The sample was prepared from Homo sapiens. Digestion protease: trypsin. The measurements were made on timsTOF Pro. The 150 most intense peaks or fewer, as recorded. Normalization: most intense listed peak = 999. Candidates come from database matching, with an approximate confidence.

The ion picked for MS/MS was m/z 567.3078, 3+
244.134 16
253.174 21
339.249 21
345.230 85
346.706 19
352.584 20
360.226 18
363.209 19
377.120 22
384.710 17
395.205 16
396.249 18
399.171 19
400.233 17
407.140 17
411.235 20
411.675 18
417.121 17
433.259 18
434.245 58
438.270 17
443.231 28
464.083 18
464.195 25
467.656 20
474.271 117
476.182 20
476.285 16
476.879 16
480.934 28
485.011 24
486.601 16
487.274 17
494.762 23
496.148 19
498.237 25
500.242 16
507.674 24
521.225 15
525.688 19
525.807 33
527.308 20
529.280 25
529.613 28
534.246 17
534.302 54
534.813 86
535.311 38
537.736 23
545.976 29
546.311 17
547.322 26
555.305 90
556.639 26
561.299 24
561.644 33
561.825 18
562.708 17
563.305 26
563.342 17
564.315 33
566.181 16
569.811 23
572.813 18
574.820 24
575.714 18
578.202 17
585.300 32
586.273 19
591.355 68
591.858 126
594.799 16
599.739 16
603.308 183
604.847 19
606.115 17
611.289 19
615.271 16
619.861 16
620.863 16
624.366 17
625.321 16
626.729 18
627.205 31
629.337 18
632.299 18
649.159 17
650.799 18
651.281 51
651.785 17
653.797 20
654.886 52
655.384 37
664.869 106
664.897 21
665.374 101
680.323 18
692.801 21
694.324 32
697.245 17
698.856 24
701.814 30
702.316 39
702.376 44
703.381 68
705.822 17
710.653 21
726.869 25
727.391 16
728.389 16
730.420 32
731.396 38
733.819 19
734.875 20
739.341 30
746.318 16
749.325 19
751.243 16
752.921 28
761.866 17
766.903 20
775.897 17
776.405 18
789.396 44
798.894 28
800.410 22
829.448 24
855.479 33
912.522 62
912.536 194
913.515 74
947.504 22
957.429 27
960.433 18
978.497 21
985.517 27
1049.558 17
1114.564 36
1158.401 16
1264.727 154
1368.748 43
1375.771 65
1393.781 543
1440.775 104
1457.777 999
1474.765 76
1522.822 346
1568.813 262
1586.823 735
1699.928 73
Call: LEEM[+15.9949]LRPLVEEGLR
Match probability: 99%
Modifications: oxidation on M4 | Calculated monoisotopic mass: 1698.8975 Da | Precursor mass error: +2.4 ppm | Backbone bonds with an ion: 11 of 13 | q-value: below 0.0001 | Source protein: Delta-aminolevulinic acid dehydratase (ALAD, P13716) | Organism: Homo sapiens | Neutral mass: 1698.902 Da
Fragment matches: 1457.777 y12, 1586.823 y13, 1393.781 y12-CH4SO, 1522.822 y13-CH4SO, 1568.813 y13-H2O, 603.308 y5, 474.271 y4, 664.869 y11++, 1440.775 y12-NH3, 665.374 y11++ 13C, 534.813 y9++, 345.230 y3, 591.355 y10++, 912.522 y8, 702.376 y6, 535.311 y9++ 13C, 525.807 y9-H2O++, 585.300 y5-H2O, 545.976 precursor-CH4SO+++, 529.613 y13+++, 443.231 b7++, 561.299 precursor-H2O+++, 586.273 y5-NH3, 632.299 b5, 546.311 precursor-CH4SO+++ 13C, 486.601 y12+++, 625.321 int(PLVEEG)